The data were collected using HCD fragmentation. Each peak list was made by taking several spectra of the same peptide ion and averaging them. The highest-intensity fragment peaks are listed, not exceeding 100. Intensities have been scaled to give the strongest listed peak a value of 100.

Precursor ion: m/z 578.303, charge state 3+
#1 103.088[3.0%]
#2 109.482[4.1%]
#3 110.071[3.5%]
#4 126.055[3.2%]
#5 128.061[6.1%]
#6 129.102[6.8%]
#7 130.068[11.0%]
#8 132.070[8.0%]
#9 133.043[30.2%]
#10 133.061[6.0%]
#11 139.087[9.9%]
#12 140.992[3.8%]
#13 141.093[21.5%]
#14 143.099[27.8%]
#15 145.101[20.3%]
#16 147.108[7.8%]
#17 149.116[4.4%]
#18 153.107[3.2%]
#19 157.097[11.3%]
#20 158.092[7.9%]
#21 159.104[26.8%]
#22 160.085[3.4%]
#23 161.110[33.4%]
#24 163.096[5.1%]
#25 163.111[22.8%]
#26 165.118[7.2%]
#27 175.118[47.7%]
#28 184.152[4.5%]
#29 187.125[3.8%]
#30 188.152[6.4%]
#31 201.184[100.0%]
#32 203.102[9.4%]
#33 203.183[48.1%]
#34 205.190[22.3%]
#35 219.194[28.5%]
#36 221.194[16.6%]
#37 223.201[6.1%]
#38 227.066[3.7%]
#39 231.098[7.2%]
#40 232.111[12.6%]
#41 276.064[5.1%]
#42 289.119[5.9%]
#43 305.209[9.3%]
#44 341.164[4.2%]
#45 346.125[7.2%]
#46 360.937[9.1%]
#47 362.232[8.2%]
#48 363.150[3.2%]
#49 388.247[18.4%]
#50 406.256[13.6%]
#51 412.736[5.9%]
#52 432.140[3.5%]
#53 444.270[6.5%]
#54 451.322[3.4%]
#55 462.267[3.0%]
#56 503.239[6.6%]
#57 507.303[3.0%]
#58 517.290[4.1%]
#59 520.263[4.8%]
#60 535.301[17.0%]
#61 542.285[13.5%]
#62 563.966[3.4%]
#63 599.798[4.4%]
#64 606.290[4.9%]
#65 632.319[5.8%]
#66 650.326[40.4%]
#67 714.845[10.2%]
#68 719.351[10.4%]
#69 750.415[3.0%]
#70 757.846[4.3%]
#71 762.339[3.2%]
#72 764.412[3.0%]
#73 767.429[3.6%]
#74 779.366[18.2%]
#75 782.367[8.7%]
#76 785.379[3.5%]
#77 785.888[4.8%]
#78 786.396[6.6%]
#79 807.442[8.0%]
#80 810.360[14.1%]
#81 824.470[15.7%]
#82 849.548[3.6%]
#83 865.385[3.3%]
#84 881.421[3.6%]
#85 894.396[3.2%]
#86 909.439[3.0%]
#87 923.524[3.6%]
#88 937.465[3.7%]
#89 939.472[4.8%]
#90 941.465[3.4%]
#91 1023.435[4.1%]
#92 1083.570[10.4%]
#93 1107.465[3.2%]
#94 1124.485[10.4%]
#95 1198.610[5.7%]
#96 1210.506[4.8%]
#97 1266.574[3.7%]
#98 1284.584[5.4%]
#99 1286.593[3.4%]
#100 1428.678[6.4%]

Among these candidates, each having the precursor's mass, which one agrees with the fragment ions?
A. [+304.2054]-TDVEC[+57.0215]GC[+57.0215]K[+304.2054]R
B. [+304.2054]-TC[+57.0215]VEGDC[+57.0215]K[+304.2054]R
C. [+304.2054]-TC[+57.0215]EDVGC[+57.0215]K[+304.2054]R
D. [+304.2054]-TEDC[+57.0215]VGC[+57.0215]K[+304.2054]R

It is D, [+304.2054]-TEDC[+57.0215]VGC[+57.0215]K[+304.2054]R.

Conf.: 99%
Peak labels: 133.043 [Imm-C(cam)]; 158.092 [y1-NH3]; 175.118 [y1]; 305.209 [whole tag]; 406.256 [b1]; 412.736 [y4++]; 462.267 [y5++]; 507.303 [a2]; 517.290 [b2-H2O]; 535.301 [b2]; 542.285 [y6++]; 599.798 [y7++]; 632.319 [b3-H2O]; 650.326 [b3]; 750.415 [y3-NH3]; 767.429 [y3]; 782.367 [a4]; 807.442 [y4-NH3]; 810.360 [b4]; 824.470 [y4]; 881.421 [a5]; 909.439 [b5]; 923.524 [y5]; 1083.570 [y6]; 1198.610 [y7]